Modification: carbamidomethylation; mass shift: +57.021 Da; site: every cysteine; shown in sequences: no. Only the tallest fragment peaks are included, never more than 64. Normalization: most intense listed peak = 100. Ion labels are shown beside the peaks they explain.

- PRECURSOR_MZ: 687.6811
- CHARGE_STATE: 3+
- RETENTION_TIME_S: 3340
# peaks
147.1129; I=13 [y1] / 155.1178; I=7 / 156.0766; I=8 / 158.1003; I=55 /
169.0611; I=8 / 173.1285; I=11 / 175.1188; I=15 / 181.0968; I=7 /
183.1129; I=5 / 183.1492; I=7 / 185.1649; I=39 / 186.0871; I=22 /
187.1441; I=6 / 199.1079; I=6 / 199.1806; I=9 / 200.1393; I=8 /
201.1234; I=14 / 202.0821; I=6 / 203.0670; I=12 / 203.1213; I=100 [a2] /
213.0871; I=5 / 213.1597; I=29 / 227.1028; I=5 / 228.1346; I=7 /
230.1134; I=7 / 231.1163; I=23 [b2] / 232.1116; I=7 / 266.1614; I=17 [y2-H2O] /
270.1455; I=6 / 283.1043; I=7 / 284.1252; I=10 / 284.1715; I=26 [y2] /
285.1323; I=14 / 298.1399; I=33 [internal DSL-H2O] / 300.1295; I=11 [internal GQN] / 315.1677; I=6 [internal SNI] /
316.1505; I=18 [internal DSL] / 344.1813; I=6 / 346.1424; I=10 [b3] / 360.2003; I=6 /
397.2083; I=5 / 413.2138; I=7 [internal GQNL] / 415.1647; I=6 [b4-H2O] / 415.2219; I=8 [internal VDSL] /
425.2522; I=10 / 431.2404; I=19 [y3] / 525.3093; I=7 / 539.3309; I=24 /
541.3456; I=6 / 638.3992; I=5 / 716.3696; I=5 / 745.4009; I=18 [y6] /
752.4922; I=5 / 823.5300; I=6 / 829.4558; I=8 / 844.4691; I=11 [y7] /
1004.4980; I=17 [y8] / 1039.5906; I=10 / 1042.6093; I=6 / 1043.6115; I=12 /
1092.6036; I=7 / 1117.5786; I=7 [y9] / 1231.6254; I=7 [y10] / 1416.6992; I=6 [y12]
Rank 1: MVDSLVGQNLCVSNIFHK
Est. probability: 0.99
PTMs: only the fixed ones
Molecular formula: C89H145N25O27S2
Explained intensity: 43%
Bonds covered: 11 of 17
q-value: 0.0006
Precursor neutral mass: 2060.021 Da
Order not fixed by the main ion series: M1-V2, S4-V6, G7-Q8, S13-I15

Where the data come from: Digestion was done with trypsin. Dissociation method: HCD.